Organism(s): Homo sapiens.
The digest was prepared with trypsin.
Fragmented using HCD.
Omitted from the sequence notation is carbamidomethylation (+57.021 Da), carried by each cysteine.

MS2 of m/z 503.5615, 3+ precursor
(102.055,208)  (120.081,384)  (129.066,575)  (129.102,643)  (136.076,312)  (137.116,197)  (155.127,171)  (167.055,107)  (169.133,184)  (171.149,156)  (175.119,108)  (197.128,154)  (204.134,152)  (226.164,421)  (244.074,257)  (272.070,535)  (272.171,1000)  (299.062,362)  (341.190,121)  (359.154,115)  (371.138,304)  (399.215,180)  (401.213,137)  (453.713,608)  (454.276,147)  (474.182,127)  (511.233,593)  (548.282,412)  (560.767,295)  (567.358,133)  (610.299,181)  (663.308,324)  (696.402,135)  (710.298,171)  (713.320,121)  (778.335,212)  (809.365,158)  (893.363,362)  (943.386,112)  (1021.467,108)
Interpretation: ECVVKDN[Deamidated]DFEPR
Estimated confidence: 0.99
Modifications: deamidation on N7; Chemical formula: C63H97N17O24S; Calculated monoisotopic mass: 1507.6613 Da; Mass error: +0.9 ppm; Intensity explained: 50%; Source protein: Neuroendocrine convertase 1 (PCSK1, P29120); Position in protein: 466-477; Species: Homo sapiens; Precursor neutral mass: 1507.663 Da; Order taken from the database: E1-C2
Identified fragments:
mz,ion
175.119,y1
272.171,y2
401.213,y3
548.282,y4
663.308,y5
778.335,y6
893.363,y7
1021.467,y8
511.233,y8++
560.767,y9++
610.299,y10++
272.070,b2-H2O
371.138,b3-H2O
943.386,b8-H2O
102.055,a1
359.154,int KDN[Deamidated]
474.182,int KDN[Deamidated]D
120.081,Imm-F